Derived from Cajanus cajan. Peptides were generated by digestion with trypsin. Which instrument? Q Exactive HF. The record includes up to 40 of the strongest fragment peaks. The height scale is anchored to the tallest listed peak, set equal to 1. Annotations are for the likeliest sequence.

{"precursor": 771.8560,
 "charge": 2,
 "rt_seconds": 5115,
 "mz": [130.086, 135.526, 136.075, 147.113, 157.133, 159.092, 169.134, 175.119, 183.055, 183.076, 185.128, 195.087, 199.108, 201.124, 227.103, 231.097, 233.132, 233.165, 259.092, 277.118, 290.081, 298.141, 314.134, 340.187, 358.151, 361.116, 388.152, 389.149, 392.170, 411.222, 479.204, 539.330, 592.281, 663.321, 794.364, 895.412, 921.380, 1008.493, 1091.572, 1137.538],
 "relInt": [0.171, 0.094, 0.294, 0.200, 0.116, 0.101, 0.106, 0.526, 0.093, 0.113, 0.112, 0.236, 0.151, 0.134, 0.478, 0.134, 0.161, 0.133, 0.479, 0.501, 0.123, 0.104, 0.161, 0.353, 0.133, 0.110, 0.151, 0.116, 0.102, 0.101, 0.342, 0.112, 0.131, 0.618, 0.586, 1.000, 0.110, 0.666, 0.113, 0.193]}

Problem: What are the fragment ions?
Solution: y1 (175.119) | y3 (392.170) | y4 (479.204) | y5 (592.281) | y6 (663.321) | y7 (794.364) | y8 (895.412) | y9 (1008.493) | y10 (1137.538) | b2 (259.092) | b3-H2O (388.152) | a2 (231.097) | internal AL-CO (157.133) | internal AL (185.128) | internal LS (201.124) | internal EF (277.118)

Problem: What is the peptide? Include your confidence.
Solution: EEFELTMALSGC[+57.0215]R
Estimated confidence: 90%

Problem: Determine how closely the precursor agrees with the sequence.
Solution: Error +7.8 ppm vs. calculated m/z 771.8500.

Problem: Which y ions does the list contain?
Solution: y1, y3, y4, y5, y6, y7, y8, y9 and y10.

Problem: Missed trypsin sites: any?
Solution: It has none.

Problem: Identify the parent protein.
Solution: (S)-2-hydroxy-acid oxidase (KK1_014425, A0A151SW34), residues 332 to 344.